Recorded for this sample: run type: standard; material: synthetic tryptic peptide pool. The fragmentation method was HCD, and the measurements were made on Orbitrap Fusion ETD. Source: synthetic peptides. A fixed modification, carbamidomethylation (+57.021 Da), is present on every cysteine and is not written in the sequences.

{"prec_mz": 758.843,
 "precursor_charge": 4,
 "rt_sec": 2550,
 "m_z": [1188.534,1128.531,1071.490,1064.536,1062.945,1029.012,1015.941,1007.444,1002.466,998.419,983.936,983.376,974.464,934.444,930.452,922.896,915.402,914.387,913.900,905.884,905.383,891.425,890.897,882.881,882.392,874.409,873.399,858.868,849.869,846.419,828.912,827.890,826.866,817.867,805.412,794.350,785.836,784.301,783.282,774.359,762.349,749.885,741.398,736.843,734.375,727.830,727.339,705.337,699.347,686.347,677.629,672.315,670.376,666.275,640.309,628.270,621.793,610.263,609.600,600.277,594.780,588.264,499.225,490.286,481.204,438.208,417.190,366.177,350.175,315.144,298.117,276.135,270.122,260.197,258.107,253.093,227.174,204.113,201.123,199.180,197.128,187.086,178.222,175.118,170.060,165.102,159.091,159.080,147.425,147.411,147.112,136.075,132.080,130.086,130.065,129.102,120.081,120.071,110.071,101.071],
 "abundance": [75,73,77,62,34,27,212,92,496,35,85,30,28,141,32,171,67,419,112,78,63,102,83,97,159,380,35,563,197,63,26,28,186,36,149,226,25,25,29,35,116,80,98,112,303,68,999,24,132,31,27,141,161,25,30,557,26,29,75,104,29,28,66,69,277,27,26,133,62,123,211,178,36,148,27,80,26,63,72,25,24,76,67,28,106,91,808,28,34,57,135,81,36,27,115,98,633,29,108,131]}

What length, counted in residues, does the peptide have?
25 residues in total.

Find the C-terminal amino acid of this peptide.
K, that is, lysine.

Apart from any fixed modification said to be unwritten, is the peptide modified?
Yes, it has oxidation on M21.

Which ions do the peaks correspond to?
y1 +K 147.11 | y2 +I 260.20 | y4 +TE 490.29 | y6 +PM(+15.99) 734.38 | y7 +A 805.41 | y8 +E 934.44 | y10 +GH 1128.53 | y11^2 +N 621.79 | y12^2 +T 672.32 | y13^2 +E 736.84 | y14^2 +D 794.35 | y15^2 +E 858.87 | y16^2 +Q 922.90 | y17^2 +W 1015.94 | y17^3 677.63 | b3 +DIH 366.18 | b4 +D 481.20 | b5 +F 628.27 | b6 +V 727.34 | b7 +F 874.41 | b8 +Q 1002.47 | b9 +W 1188.53 | b9^2 594.78 | y1-H2O 129.10 | y1-NH3 130.09 | y6-CH4SO 670.38 | y10-CH4SO 1064.54 | y12-CH4SO^2 640.31 | y13-H2O^2 727.83 | y14-CH4SO^2 762.35 | y14-NH3^2 785.84 | y15-CH4SO^2 826.87 | y15-H2O^2 849.87 | y16-CH4SO^2 890.90 | y16-H2O^2 913.90 | y16-NH3^2 914.39 | y17-CH4SO^2 983.94 | b5-H2O 610.26 | a2 201.12 | a5 600.28 | a6 699.35 | a7 846.42 | a8 974.46 | internal HD 253.09 | internal QE 258.11 | internal FQ 276.14 | internal QW 315.14 | internal HDFV 499.23 | internal PM(+15.99)TEI 588.26 | Imm-Q 101.07 | Imm-H 110.07 | Imm-F 120.08 | Imm-W 159.09

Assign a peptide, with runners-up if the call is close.
DIHDFVFQWQEDETNGHEAPM(+15.99)TEIK
Confidence in the match: very strong, 99%
Lower-ranked matches: none close

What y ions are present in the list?
y1, y2, y4, y6, y7, y8, y10, y11, y12, y13, y14, y15, y16 and y17.

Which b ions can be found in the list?
b3, b4, b5, b6, b7, b8 and b9.

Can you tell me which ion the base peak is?
That peak, m/z 727.339, is b6: the first 6 residues (DIHDFV), charge 1+.

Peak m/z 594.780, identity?
The identity of the m/z 594.780 peak is b9^2: the first 9 residues (DIHDFVFQW), charge 2+.